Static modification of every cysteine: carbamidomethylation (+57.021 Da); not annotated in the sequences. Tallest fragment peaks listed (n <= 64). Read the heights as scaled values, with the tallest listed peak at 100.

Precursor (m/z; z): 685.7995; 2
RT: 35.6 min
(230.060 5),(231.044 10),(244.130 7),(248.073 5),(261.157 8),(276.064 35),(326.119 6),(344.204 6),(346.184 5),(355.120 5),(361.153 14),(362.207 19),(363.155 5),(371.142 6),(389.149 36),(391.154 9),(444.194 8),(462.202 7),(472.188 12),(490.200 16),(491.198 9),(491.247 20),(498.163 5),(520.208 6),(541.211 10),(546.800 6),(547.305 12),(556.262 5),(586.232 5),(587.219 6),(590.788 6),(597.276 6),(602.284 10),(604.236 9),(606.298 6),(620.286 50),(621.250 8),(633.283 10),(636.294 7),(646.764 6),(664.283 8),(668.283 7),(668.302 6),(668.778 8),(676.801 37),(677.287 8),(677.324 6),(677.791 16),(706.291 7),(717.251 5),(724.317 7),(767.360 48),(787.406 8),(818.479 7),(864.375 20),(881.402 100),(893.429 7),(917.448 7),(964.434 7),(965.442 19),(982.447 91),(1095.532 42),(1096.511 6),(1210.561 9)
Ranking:
- CDLTNFEETNK	99%
Formula: C56H87N15O23S
Calculated monoisotopic mass: 1369.5820 Da
Explained intensity: 70%
Residues the ladder does not order: N10-K11
Fragment ions:
(230.060 5) = none,(231.044 10) = none,(244.130 7) = y2-NH3,(248.073 5) = a2,(261.157 8) = y2,(276.064 35) = b2,(326.119 6) = none,(344.204 6) = none,(346.184 5) = none,(355.120 5) = none,(361.153 14) = a3,(362.207 19) = y3,(363.155 5) = none,(371.142 6) = b3-H2O,(389.149 36) = b3,(391.154 9) = none,(444.194 8) = none,(462.202 7) = a4,(472.188 12) = b4-H2O,(490.200 16) = b4,(491.198 9) = none,(491.247 20) = y4,(498.163 5) = none,(520.208 6) = NFEE internal,(541.211 10) = none,(546.800 6) = none,(547.305 12) = none,(556.262 5) = none,(586.232 5) = b5-H2O,(587.219 6) = b5-NH3,(590.788 6) = none,(597.276 6) = y10-NH3(2+),(602.284 10) = y5-H2O,(604.236 9) = b5,(606.298 6) = none,(620.286 50) = y5,(621.250 8) = none,(633.283 10) = none,(636.294 7) = none,(646.764 6) = none,(664.283 8) = none,(668.283 7) = none,(668.302 6) = none,(668.778 8) = none,(676.801 37) = parent-H2O(2+),(677.287 8) = parent-NH3(2+),(677.324 6) = none,(677.791 16) = none,(706.291 7) = none,(717.251 5) = none,(724.317 7) = none,(767.360 48) = y6,(787.406 8) = none,(818.479 7) = none,(864.375 20) = y7-NH3,(881.402 100) = y7,(893.429 7) = none,(917.448 7) = none,(964.434 7) = y8-H2O,(965.442 19) = none,(982.447 91) = y8,(1095.532 42) = y9,(1096.511 6) = none,(1210.561 9) = y10

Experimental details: organism=Adineta vaga. Recorded for this sample: material: whole animal soluble protein extract. Proteins were proteolysed with trypsin. Instrument = timsTOF Pro.